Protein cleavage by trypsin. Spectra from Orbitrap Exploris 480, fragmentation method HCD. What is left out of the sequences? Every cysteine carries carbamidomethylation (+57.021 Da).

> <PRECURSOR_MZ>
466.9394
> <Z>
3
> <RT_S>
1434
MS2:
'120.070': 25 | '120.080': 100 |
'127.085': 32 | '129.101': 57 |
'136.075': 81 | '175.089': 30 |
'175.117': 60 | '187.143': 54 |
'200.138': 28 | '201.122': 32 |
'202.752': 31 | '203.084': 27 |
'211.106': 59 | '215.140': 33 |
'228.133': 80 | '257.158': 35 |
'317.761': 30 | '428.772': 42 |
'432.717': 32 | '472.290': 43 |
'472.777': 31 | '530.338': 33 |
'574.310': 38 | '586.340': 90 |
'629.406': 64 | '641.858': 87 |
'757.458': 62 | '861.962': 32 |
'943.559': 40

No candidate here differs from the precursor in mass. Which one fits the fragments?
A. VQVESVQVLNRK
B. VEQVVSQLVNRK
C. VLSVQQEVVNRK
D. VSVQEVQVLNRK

A. The b and y ions that match come to 8 for A, 4 for B, 0 for C and 4 for D.

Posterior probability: 99%
What each peak is: 129.101 (y1-H2O+) | 200.138 (a2+) | 211.106 (b2-NH3+) | 228.133 (b2+) | 257.158 (y4-NH3++) | 428.772 (y7++) | 472.290 (y8++) | 530.338 (y4+) | 586.340 (y10++) | 629.406 (y5+) | 641.858 (y11-NH3++) | 757.458 (y6+) | 943.559 (y8+)